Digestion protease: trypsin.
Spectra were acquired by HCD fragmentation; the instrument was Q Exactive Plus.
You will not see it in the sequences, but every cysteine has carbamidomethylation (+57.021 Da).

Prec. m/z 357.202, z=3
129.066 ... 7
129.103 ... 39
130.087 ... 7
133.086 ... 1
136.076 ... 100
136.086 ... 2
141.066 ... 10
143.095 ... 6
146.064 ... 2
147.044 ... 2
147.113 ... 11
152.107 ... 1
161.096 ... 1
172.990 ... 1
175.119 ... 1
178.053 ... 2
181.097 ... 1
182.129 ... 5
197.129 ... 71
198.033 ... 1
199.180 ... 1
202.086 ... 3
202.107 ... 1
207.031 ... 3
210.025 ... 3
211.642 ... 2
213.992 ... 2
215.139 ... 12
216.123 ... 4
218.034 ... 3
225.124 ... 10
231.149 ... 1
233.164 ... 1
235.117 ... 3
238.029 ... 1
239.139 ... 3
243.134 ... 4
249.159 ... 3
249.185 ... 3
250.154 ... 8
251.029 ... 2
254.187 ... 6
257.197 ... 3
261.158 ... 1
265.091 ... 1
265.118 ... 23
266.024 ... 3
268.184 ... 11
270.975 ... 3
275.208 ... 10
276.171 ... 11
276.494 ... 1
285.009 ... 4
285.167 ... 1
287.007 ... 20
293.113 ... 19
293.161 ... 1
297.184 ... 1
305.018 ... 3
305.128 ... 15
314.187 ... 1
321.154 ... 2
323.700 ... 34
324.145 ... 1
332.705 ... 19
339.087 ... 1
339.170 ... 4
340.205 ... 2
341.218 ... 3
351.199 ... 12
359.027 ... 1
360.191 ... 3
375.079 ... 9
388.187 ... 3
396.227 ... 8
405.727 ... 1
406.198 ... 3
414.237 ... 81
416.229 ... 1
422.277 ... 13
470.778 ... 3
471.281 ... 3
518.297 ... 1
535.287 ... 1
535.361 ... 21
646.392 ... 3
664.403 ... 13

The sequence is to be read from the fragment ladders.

Given a precursor m/z of 357.202 and a charge of 3+, the neutral mass equals 1068.584 Da.

y series | from C-terminus | start H2O + H+ (19.018):
y1 147.113: +128.095 = K
y2 275.208: +128.095 = K
y3 422.277: +147.069 = F
y4 535.361: +113.084 = L/I
y5 664.403: +129.042 = E
Last y ion to MH+: 405.19 = a gap that this step does not resolve

b ions, from the N-terminus, starting at a proton (1.007):
b2 243.134: +242.127 = perhaps E + L/I, or K + N (order unknown)
b3 406.198: +163.064 = Y

These singly charged ions give only part of the sequence: [gap 242.127]YELFKK. Mass does not tell L from I, so L stands for either.

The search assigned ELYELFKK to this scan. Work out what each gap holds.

242.127 = EL (calculated 242.127)
The whole peptide comes to 1068.586 Da, against 1068.584 measured.

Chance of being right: 0.99
Ion assignments: 129.103 y1-H2O, 130.087 y1-NH3, 136.076 imm(Y), 147.113 y1, 211.642 y3²⁺, 215.139 a2, 225.124 b2-H2O, 233.164 int. LF-CO, 243.134 b2, 257.197 y2-H2O, 261.158 int. LF, 265.118 int. YE-CO, 268.184 y4²⁺, 275.208 y2, 276.171 int. FK, 276.494 y6³⁺, 293.113 int. YE, 314.187 y7³⁺, 323.700 y5-H2O²⁺, 332.705 y5²⁺, 351.199 precursor-H2O³⁺, 388.187 b3-H2O, 405.727 y6-NH3²⁺, 406.198 b3, 414.237 y6²⁺, 422.277 y3, 470.778 y7²⁺, 471.281 y7²⁺ iso1, 518.297 int. ELFK, 535.361 y4, 646.392 y5-H2O, 664.403 y5